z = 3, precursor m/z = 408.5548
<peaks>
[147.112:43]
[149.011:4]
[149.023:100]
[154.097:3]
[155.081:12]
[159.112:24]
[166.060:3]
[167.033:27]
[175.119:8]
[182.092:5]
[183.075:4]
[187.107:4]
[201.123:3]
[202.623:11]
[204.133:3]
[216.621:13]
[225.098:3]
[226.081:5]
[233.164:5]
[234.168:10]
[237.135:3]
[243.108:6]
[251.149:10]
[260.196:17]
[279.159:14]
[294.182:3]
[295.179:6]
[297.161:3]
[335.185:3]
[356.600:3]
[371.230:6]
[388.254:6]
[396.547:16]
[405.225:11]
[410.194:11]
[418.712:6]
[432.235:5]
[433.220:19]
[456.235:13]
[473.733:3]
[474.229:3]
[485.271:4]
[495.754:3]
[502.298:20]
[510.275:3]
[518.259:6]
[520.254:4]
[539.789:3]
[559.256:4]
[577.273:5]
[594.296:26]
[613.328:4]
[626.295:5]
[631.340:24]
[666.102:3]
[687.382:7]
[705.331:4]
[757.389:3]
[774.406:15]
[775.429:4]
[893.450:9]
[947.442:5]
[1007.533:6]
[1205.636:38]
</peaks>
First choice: QALHSGQNQLK, confident, 99%
Formula: C51H86N18O17 | Explained intensity: 43% | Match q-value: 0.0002 | Organism: Homo sapiens | Neutral mass: 1222.643 Da | Residues whose order the peaks leave open: Q1-L3
Annotated peaks:
mz,ion
147.112,y1
182.092,b2-H2O
183.075,b2-NH3
216.621,b4-H2O++
225.098,internal HS
243.108,internal QN
251.149,internal LH
260.196,y2
295.179,b3-H2O
371.230,y3-NH3
388.254,y3
410.194,b8-NH3++
432.235,b4-H2O
433.220,b4-NH3
456.235,y8++
473.733,b9-H2O++
485.271,y4-NH3
502.298,y4
520.254,b5-NH3
539.789,y10-NH3++
577.273,b6-NH3
594.296,b6
613.328,y5-NH3
687.382,y6
705.331,b7-NH3
757.389,y7-NH3
774.406,y7
893.450,y8-H2O
947.442,b9-NH3
1007.533,y9-NH3

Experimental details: Sampled organism(s): Homo sapiens. Experimental condition: strain: HCT116; material: cells; treatment: doxorubicin and biotin; dose: doxorubicin 1 µM; biotin 50 µM; time: 24 h; medium: McCoy's 5A with dialyzed FBS; extract: streptavidin enrichment of biotinylated proteins. Protein digestion was performed with trypsin. Source instrument: Q Exactive. The software merged each recognised isotope cluster into one peak at charge 1.